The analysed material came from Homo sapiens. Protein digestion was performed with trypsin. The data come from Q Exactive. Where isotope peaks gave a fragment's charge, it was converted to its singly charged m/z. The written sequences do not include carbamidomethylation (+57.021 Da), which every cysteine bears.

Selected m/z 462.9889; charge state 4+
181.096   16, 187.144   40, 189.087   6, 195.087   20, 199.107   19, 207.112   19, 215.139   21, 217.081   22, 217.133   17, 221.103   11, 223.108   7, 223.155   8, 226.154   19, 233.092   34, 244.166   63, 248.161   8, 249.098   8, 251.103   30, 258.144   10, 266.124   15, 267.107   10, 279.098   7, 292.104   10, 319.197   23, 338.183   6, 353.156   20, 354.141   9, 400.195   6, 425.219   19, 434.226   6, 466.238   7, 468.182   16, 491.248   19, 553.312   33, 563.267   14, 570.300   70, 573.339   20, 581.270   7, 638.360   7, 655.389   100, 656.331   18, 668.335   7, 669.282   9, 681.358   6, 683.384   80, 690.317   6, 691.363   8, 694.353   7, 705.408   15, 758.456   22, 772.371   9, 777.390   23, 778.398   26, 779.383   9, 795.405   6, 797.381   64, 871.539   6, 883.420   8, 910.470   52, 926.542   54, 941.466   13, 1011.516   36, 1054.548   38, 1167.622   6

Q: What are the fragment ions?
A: 248.16 y2 +TK, 319.20 y3 +A, 434.23 y4 +D, 563.27 y5 +E, 691.36 y6 +K, 778.40 y7 +S, 941.47 y8 +Y, 1054.55 y9 +L, 1167.62 y10 +I, 681.36 y12 2+ +GH, 215.14 b2 +IT, 795.41 b8, 777.39 b8-H2O, 187.14 a2

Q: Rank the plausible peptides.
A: ITDSAGHILYSKEDATK
ID confidence: firm, 99%

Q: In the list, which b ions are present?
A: b2 and b8.

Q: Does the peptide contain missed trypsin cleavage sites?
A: 1, located after K12.

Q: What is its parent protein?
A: Transmembrane emp24 domain-containing protein 10 (TMED10, P49755), residues 76 to 92.

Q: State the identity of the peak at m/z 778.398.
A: m/z 778.398 corresponds to y7, i.e. the last 7 residues (SKEDATK), charge 1+.